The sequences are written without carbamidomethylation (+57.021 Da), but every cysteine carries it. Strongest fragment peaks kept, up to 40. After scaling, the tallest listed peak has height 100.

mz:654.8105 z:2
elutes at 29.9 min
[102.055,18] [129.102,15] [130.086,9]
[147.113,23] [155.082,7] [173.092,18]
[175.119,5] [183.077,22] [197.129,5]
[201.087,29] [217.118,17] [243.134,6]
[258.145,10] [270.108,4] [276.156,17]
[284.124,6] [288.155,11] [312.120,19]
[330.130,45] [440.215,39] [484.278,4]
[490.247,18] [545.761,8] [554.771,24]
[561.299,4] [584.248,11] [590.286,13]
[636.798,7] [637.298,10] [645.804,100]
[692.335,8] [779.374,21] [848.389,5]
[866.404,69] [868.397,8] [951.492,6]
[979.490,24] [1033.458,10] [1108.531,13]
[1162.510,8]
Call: EAELSSMREEK
Match probability: 0.99
Alternative assignments: none
Modified residues: none | Elemental formula: C52H89N15O22S | Monoisotopic mass: 1307.6027 Da | Mass error: +2.8 ppm | Backbone bonds with an ion: 9 of 10 | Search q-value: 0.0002 | Source protein: Lam-2 (WBGene00276112, A0A2A6CR85) | Location: 1554-1564 | Precursor neutral mass: 1307.606 Da
Annotation:
[102.055,18] [a1] [129.102,15] [y1-H2O] [130.086,9] [y1-NH3]
[147.113,23] [y1] [155.082,7] [unknown] [173.092,18] [a2]
[175.119,5] [unknown] [183.077,22] [b2-H2O] [197.129,5] [unknown]
[201.087,29] [b2] [217.118,17] [unknown] [243.134,6] [internal EL]
[258.145,10] [y2-H2O] [270.108,4] [unknown] [276.156,17] [y2]
[284.124,6] [unknown] [288.155,11] [internal LSS] [312.120,19] [b3-H2O]
[330.130,45] [b3] [440.215,39] [unknown] [484.278,4] [unknown]
[490.247,18] [y8^2] [545.761,8] [y9-H2O^2] [554.771,24] [y9^2]
[561.299,4] [y4] [584.248,11] [unknown] [590.286,13] [y10^2]
[636.798,7] [unknown] [637.298,10] [unknown] [645.804,100] [precursor-H2O^2]
[692.335,8] [y5] [779.374,21] [y6] [848.389,5] [y7-H2O]
[866.404,69] [y7] [868.397,8] [unknown] [951.492,6] [unknown]
[979.490,24] [y8] [1033.458,10] [b9] [1108.531,13] [y9]
[1162.510,8] [b10]

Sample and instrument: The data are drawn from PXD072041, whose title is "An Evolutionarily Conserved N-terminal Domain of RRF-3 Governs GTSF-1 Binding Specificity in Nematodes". The study's record names Caenorhabditis briggsae and Pristionchus pacificus. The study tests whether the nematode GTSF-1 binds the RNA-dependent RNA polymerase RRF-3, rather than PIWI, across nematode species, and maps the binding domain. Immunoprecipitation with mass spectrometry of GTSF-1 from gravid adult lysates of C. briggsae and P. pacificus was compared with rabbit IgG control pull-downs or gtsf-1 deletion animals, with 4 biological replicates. The sample: material: whole animals (gravid adults); genotype: wild type; treatment: IgG control (rabbit IgG); time: adult; extract: immunoprecipitation. The proteins underwent trypsin digestion. The instrument was Q Exactive Plus, and the fragmentation method was HCD.